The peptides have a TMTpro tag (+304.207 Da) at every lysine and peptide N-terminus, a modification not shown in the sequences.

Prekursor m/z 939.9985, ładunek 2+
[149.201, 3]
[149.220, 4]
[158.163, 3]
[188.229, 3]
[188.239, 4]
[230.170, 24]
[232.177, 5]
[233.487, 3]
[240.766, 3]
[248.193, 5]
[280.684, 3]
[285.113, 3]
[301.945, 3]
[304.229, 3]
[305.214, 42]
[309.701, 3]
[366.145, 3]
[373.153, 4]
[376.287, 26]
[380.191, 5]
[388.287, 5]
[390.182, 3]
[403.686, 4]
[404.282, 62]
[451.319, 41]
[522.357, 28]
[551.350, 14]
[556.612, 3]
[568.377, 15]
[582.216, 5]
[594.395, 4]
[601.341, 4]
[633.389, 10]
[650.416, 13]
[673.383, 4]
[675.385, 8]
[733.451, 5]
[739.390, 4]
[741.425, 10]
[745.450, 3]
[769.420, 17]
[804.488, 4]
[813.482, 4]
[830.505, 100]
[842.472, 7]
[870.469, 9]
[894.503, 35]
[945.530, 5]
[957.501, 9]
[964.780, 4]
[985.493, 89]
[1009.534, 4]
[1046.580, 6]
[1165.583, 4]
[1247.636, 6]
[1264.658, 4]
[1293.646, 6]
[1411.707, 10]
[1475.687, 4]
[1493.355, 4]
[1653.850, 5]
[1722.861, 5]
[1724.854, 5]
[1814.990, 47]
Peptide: VFW[Dioxidation]TDPM[Oxidation]QAK [fair]; alternatively VFW[Dioxidation]TDP[Oxidation]MQAK [speculative]
Protein: Low-density lipoprotein receptor-related protein 2 (Lrp2, A2ARV4)
Protein's organism: Mus musculus
Annotation, taking the likeliest candidate: y5-CH4SO (830.505) | b5 (985.493) | b1 (404.282) | intact tag (305.214) | y1 (451.319) | y5 (894.503) | y2 (522.357) | a1 (376.287) | b3 (769.420) | b2 (551.350) | y3 (650.416) | y3-NH3 (633.389) | a3 (741.425) | y9-CH4SO (1411.707) | b4 (870.469) | a5 (957.501) | a4 (842.472) | b8-CH4SO (1293.646) | y7-CH4SO (1046.580) | y6-CH4SO (945.530) | internal FW[Dioxidation]TD (582.216) | y4-CH4SO (733.451) | internal PM[Oxidation]Q (373.153) | y6 (1009.534) | b7-CH4SO (1165.583) | internal FW[Dioxidation] (366.145)

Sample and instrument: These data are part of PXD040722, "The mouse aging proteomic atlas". organism=Mus musculus. Recorded for this sample: strain: C57BL/6J; genotype: wild type; mixed in run: ages 6, 15, 24 and 30 months. Proteins were subjected to digestion with trypsin. The experiment used Orbitrap Fusion Lumos as its mass spectrometer.